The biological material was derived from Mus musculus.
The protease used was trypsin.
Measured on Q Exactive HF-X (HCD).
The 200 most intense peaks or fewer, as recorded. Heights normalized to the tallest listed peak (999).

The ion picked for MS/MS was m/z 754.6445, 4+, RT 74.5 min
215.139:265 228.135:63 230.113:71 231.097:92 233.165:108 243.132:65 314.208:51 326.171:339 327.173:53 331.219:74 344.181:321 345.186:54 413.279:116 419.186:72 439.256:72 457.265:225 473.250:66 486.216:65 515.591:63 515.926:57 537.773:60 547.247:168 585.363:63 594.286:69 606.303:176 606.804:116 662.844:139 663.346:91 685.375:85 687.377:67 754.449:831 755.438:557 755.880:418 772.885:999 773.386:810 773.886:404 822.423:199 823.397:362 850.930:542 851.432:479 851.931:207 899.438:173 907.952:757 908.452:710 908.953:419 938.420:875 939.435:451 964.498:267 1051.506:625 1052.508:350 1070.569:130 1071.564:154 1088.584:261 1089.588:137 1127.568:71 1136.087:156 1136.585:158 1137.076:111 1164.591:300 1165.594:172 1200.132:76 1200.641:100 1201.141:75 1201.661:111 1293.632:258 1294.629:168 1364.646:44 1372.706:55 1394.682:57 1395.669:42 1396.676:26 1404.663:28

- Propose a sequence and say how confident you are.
  LSDSTLKETLLNGVGYLHEGLSPMERR (confidence 99%)

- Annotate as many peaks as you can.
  {"215.139": "int(TL)", "228.135": "int(LN)", "231.097": "int(ET)", "326.171": "int(ETL-18)", "327.173": "int(ETL-18) isotope", "331.219": "y2", "344.181": "int(ETL)", "345.186": "int(ETL) isotope", "457.265": "int(ETLL)", "473.250": "y8^2", "486.216": "b5-18", "515.591": "y13^3", "515.926": "y13^3 isotope", "537.773": "y9^2", "606.303": "y10^2", "606.804": "y10^2 isotope", "662.844": "y11^2", "663.346": "y11^2 isotope", "772.885": "y13^2", "773.386": "y13^2 isotope", "773.886": "y13^2 2nd isotope", "822.423": "y14^2", "850.930": "y15^2", "851.432": "y15^2 isotope", "851.931": "y15^2 2nd isotope", "899.438": "y16-17^2", "907.952": "y16^2", "908.452": "y16^2 isotope", "908.953": "y16^2 2nd isotope", "964.498": "y17^2", "1070.569": "b10-18", "1071.564": "y19^2", "1088.584": "b10", "1089.588": "b10 isotope", "1127.568": "y20-17^2", "1136.087": "y20^2", "1136.585": "y20^2 isotope", "1164.591": "b22^2", "1200.132": "y21^2", "1200.641": "y21^2 isotope", "1201.141": "y21^2 2nd isotope", "1201.661": "b11", "1372.706": "b13"}